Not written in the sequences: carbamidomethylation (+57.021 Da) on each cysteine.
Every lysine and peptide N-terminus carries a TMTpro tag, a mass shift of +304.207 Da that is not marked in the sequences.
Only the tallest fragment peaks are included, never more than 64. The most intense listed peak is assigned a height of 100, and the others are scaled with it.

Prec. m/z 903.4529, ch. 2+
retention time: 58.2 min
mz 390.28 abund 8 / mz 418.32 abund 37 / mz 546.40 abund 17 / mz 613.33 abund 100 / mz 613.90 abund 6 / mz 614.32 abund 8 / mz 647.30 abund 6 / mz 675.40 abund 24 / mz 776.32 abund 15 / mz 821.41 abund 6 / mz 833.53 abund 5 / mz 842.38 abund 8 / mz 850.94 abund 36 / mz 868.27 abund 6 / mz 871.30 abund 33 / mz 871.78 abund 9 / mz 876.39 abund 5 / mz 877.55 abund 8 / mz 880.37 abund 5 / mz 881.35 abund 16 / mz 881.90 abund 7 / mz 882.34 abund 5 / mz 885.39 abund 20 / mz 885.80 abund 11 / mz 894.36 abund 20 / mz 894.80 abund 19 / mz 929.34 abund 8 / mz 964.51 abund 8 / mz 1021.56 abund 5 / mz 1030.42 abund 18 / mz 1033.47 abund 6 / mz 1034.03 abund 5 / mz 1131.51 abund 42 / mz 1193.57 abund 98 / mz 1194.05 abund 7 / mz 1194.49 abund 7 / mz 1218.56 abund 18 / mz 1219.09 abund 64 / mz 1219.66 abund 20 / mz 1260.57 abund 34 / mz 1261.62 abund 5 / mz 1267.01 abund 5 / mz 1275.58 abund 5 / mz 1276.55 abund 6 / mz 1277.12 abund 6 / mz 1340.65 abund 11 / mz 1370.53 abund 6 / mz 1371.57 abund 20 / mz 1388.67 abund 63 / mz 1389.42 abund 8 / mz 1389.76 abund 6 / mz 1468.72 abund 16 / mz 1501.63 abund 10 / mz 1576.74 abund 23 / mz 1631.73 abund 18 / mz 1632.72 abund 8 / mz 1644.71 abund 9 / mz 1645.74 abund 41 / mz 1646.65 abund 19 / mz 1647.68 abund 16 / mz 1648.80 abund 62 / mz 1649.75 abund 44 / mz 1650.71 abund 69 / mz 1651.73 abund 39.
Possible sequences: {"LQETTSGGDFQYR": "confident"}
Modified residues: only the fixed ones | Elemental formula: C72[13C]7H121N19[15N]2O27 | Monoisotopic mass: 1804.8916 Da | Error: -0.2 ppm | Intensity explained: 47% | Backbone bonds with an ion: 11 of 12 | Organism: Streptomyces formicae | Neutral mass: 1804.891 Da | Order taken from the database: G8-D9
What each peak is: 613.33 -> y(4), 842.38 -> y(7), 929.34 -> y(8), 1030.42 -> y(9), 1131.51 -> y(10), 1260.57 -> y(11), 1388.67 -> y(12), 418.32 -> b(1), 546.40 -> b(2), 675.40 -> b(3), 776.32 -> b(4), 877.55 -> b(5), 964.51 -> b(6), 1021.56 -> b(7), 1193.57 -> b(9), 1340.65 -> b(10), 1468.72 -> b(11), 1631.73 -> b(12), 1370.53 -> y(12)-H2O, 1371.57 -> y(12)-NH3, 390.28 -> a(1), 647.30 -> a(3), 894.36 -> precursor-H2O++, 1261.62 -> y(11) iso1, 1632.72 -> b(12) iso1

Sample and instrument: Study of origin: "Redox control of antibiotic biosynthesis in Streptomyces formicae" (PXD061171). Taxon: Streptomyces formicae. Recorded for this sample: material: whole-cell biomass; medium: SFM agar; time: 5 days growth. The proteins had been digested by trypsin. Mass spectrometer Orbitrap Eclipse, fragmentation CID. Fragment tolerance: 0.5 m/z.